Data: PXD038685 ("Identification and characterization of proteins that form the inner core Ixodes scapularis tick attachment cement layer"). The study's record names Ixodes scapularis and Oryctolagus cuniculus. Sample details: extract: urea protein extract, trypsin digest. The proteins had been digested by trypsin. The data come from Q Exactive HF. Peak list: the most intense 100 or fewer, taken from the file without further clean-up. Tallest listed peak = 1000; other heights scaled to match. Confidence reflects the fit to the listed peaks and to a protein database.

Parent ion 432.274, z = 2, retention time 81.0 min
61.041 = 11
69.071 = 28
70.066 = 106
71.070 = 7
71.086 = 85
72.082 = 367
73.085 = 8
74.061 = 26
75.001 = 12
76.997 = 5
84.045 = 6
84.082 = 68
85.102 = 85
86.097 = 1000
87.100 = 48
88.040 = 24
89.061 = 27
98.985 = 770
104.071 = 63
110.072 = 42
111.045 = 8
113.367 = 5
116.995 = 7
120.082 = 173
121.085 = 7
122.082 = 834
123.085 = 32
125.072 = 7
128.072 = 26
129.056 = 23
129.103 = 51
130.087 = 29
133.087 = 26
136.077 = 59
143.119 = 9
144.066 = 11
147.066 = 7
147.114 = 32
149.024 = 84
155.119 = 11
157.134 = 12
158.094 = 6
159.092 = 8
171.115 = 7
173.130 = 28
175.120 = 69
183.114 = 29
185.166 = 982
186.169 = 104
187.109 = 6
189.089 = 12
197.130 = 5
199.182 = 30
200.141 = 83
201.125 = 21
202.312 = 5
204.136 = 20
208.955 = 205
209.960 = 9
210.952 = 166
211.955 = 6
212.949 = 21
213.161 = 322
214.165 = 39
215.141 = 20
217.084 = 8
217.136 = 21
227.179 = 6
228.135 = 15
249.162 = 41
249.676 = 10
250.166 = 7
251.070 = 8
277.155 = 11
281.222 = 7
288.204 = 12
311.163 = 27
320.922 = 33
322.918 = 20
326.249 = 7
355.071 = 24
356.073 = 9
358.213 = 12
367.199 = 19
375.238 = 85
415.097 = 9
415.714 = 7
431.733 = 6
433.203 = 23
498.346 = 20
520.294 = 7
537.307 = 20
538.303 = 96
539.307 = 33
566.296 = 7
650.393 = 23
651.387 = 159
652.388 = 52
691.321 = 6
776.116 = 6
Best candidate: VILYSLR
Certainty: confident
Modified residues: none
Chemical formula: C41H70N10O10
Calculated mass: 862.5276 Da
Intensity explained: 50%
Bond coverage: 5 of 6
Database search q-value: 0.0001
Protein match: Secreted protein, putative (8054015, B7PNT2)
Position in protein: 54-60
Protein's organism: Ixodes scapularis
Precursor neutral mass: 862.533 Da
Order not fixed by the main ion series: V1-I2
Ions assigned: {"72.08": "immonium V", "73.09": "immonium V M+1", "86.10": "immonium L/I", "87.10": "immonium L/I M+1", "136.08": "immonium Y", "158.09": "y(1)-NH3", "173.13": "internal-SL-CO", "175.12": "y(1)", "183.11": "internal-SL-H2O", "185.17": "a(2)", "186.17": "a(2) M+1", "199.18": "internal-IL-CO", "201.13": "internal-SL", "213.16": "b(2)", "214.17": "b(2) M+1", "227.18": "internal-IL", "249.16": "internal-LY-CO", "250.17": "internal-LY-CO M+1", "277.16": "internal-LY", "288.20": "y(2)", "326.25": "b(3)", "358.21": "y(3)-NH3", "375.24": "y(3)", "520.29": "y(4)-H2O", "538.30": "y(4)", "539.31": "y(4) M+1", "651.39": "y(5)", "652.39": "y(5) M+1"}